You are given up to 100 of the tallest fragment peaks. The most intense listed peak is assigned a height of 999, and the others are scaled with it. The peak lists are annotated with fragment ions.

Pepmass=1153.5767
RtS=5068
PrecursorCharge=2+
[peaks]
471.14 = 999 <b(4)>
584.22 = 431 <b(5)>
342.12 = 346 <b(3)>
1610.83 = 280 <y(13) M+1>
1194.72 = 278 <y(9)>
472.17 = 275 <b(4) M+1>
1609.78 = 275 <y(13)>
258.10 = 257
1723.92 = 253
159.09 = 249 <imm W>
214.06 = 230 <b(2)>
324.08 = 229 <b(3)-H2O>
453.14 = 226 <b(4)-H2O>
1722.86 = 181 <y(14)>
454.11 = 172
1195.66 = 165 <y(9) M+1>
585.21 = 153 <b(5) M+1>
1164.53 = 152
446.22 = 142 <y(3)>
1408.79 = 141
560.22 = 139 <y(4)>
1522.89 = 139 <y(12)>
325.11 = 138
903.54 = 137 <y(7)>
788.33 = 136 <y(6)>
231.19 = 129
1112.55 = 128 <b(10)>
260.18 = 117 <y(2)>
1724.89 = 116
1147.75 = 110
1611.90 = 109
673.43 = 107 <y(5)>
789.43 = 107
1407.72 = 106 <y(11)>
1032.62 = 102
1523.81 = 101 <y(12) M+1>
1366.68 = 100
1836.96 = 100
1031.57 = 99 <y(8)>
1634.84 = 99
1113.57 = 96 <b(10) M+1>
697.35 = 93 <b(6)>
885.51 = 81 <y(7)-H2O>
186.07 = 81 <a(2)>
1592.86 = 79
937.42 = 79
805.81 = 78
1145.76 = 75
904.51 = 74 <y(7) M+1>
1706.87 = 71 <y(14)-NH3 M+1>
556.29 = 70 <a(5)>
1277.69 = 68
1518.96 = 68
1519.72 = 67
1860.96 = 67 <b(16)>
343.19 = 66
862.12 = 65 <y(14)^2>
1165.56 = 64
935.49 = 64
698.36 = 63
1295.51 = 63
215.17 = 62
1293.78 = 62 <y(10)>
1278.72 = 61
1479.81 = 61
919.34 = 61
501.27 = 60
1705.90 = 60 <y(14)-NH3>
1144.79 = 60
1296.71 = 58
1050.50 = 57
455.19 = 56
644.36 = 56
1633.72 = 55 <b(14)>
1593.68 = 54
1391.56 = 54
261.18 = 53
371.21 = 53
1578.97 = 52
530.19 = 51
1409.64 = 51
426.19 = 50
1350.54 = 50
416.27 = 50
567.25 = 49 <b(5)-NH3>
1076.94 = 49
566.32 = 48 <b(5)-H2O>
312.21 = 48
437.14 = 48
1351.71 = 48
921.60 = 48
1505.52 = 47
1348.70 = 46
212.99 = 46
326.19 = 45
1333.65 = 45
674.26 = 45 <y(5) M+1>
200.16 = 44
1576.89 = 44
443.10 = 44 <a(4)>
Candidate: (+27.99)-NAQEILSDNVYKDDLNWLK
Estimated confidence: good
Alternative assignments: none in contention
Modified residues: formylation on the N-terminus; Elemental formula: C102H156N26O35; Theoretical neutral mass: 2305.1226 Da; Precursor mass error: +7.0 ppm; Backbone bonds with an ion: 16 of 18; Source protein: Nebulin (NEB, P20929); Protein positions: 6290-6308; Measured neutral mass: 2305.139 Da; Residues the ladder does not order: N1-A2, L18-K19

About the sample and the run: Biological source: Homo sapiens. Recorded for this sample: material: skeletal muscle biopsy; clinical group: healthy (no neuromuscular disorder); extract: whole tissue protein lysate, tryptic digest. The proteins were cleaved with trypsin. Fragmentation was carried out by HCD, with Orbitrap Fusion Lumos as the instrument. Fragments were measured at unit resolution, so match them within 0.5 m/z.